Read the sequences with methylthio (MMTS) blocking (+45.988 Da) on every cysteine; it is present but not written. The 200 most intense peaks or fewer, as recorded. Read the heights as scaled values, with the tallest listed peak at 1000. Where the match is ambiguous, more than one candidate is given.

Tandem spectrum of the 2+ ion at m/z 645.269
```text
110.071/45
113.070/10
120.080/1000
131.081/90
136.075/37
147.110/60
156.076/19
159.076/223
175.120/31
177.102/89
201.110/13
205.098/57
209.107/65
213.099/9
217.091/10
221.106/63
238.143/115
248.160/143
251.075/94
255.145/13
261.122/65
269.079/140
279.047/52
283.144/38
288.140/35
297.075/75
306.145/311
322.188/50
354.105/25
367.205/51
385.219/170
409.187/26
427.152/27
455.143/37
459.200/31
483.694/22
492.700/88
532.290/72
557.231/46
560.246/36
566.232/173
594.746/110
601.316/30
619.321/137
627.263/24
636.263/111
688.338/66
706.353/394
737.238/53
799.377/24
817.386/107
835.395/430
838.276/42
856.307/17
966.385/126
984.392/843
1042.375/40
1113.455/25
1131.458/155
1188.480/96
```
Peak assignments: 110.07 immonium H | 120.08 immonium F | 131.08 a2 | 147.11 y1 | 159.08 b2 | 177.10 internal GF-CO | 205.10 internal GF | 248.16 y2 | 269.08 internal FC-CO | 279.05 internal CE | 297.08 internal FC | 306.15 b3 | 367.21 y3-H2O | 385.22 y3 | 455.14 b4 | 459.20 internal SSFH | 483.69 y8-H2O(2+) | 492.70 y8(2+) | 532.29 y4 | 557.23 y9-H2O(2+) | 566.23 y9(2+) | 594.75 y10(2+) | 619.32 y5 | 636.26 parent-H2O(2+) | 688.34 y6-H2O | 706.35 y6 | 817.39 y7-H2O | 835.40 y7 | 966.39 y8-H2O | 984.39 y8 | 1042.38 b9 | 1113.46 y9-H2O | 1131.46 y9 | 1188.48 y10
Proposed peptide: TGFCESSFHTK, probability 0.99
Modifications: only the fixed ones
Chemical formula: C55H80N14O18S2
Calculated monoisotopic mass: 1288.5216 Da
From protein: ShKT domain-containing protein (HPBE_LOCUS25670, A0A183GSK1)
Species: Heligmosomoides polygyrus
Observed mass: 1288.523 Da
Order not fixed by the main ion series: none

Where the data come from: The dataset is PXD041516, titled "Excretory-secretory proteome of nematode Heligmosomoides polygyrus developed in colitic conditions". This one is from Heligmosomoides polygyrus bakeri. The sample: material: excretory-secretory products; time: L4 stage (6 days post infection). Protease: trypsin. The experiment used LTQ Orbitrap Elite as its mass spectrometer.